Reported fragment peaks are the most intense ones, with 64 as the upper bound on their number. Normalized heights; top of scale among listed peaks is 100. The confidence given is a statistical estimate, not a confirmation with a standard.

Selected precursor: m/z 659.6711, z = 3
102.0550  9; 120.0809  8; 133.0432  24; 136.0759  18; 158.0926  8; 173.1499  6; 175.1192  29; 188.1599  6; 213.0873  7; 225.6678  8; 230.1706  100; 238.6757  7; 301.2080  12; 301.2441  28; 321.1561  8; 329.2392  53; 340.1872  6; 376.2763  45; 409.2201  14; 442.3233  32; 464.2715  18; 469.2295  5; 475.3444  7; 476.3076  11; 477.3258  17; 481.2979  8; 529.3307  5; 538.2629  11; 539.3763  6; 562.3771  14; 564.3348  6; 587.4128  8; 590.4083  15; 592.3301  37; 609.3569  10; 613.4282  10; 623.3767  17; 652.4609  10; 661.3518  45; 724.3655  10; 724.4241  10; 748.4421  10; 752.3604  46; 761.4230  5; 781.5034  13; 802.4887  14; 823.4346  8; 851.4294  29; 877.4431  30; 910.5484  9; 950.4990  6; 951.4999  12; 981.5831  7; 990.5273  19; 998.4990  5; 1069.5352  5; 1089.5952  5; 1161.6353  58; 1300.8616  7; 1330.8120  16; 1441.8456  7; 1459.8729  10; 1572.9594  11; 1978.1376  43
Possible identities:
* [TMT6plex]-VFFTC[Carbamidomethyl]NAC[Carbamidomethyl]GESVK[TMT6plex] (0.99)
Modified residues: a TMT 6/10/11-plex tag on the N-terminus, carbamidomethylation on C5, carbamidomethylation on C8 and a TMT 6/10/11-plex tag on K13 | Chemical formula: C81[13C]8H139N19[15N]2O25S2 | Precursor error: +0.7 ppm | Explained intensity: 32% | Backbone bonds with an ion: 10 of 12 | From protein: Cell growth-regulating nucleolar protein (LYAR, Q9NX58) | Taxon: Homo sapiens | Neutral mass: 1975.991 Da | Residues the ladder does not order: C5-N6, G9-E10
Fragment ions: 376.2763 is y1, 475.3444 is y2, 562.3771 is y3, 748.4421 is y5, 329.2392 is b1, 476.3076 is b2, 623.3767 is b3, 724.4241 is b4, 998.4990 is b6, 1069.5352 is b7, 301.2441 is a1, 102.0550 is immonium E, 120.0809 is immonium F, 133.0432 is immonium C(cam), 230.1706 is cleaved tag

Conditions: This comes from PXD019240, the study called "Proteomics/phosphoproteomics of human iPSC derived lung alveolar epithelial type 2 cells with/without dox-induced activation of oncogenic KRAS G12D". Sample organism: Homo sapiens. Experimental condition: strain: iPSC line with NKX2-1 GFP and SFTPC tdTomato reporters; material: iPSC-derived alveolar epithelial type 2 cells; genotype: doxycycline-inducible KRAS G12D in AAVS1; extract: whole proteome; tmt mix: doxycycline vs vehicle. Cleaved with trypsin. Which instrument? Q Exactive HF-X. Processing: isotope clusters collapsed and converted to charge 1; other peaks left as measured.